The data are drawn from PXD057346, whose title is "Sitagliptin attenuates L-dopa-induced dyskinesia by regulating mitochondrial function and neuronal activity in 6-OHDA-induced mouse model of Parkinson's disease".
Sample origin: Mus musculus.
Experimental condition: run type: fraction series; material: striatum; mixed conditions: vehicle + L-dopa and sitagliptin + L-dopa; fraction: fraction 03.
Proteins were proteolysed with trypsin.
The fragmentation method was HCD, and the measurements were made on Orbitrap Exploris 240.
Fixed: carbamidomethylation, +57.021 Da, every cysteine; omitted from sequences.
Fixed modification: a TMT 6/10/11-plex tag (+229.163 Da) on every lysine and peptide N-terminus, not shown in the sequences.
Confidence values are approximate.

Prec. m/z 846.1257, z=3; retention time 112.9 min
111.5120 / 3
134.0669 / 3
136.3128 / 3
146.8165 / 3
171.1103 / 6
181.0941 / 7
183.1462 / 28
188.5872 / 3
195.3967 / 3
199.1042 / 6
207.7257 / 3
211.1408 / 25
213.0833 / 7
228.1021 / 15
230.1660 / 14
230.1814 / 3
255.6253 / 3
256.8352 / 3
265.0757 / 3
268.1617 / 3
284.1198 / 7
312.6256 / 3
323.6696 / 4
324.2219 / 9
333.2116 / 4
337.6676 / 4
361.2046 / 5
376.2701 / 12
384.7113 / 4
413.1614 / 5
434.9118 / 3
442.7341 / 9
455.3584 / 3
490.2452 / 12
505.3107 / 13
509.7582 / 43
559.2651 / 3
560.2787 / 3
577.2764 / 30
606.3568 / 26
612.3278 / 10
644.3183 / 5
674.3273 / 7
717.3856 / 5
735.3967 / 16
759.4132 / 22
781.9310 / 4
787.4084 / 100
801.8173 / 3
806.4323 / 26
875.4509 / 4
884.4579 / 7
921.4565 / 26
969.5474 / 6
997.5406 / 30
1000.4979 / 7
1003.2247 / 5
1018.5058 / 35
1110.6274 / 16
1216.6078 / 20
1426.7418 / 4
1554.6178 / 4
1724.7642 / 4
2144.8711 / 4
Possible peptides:
  MESPIPILPLPTPDAETEK | 0.99
Monoisotopic mass: 2535.3912 Da
Error: -14.1 ppm
Intensity explained: 83%
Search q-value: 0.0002
Fragment ions:
ion	m/z
int PT-CO	171.11
int PT-H2O	181.09
int PI-CO	183.15
int PT	199.10
int PI	211.14
int PD	213.08
intact tag	230.17
int PDA	284.12
int IPI	324.22
a1	333.21
b1	361.20
y1	376.27
int PDAE	413.16
b2	490.25
y2	505.31
y7(2+)	509.76
b3-H2O	559.27
y8(2+)	560.28
b3	577.28
y3	606.36
b4	674.33
y4-H2O	717.39
y4	735.40
a5	759.41
b5	787.41
y5	806.43
b6	884.46
y6	921.46
a7	969.55
b7	997.54
y7-H2O	1000.50
y7	1018.51
b8	1110.63
y9	1216.61
y11	1426.74